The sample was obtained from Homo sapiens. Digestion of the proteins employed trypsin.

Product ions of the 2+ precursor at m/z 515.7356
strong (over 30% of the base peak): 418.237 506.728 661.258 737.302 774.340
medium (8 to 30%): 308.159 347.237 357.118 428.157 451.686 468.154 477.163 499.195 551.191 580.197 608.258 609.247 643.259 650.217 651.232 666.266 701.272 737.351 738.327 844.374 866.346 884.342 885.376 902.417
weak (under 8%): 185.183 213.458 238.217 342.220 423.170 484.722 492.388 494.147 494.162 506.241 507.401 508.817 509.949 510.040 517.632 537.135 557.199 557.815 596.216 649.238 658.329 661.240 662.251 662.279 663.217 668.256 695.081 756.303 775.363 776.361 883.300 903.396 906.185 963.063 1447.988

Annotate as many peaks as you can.
418.237	y(4)
661.258	y(5)
774.340	y(6)
902.417	y(7)
884.342	b(7)
643.259	y(5)-H2O
885.376	y(7)-NH3
596.216	b(4)-NH3
666.266	b(5)-H2O
737.302	b(6)-H2O
866.346	b(7)-H2O
342.220	a(3)
506.728	parent-H2O 2+
357.118	int IY(ph)
428.157	int IY(ph)A
499.195	int IY(ph)AA

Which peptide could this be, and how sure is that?
QQIY(ph)AAEK (near certain)

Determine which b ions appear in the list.
b7.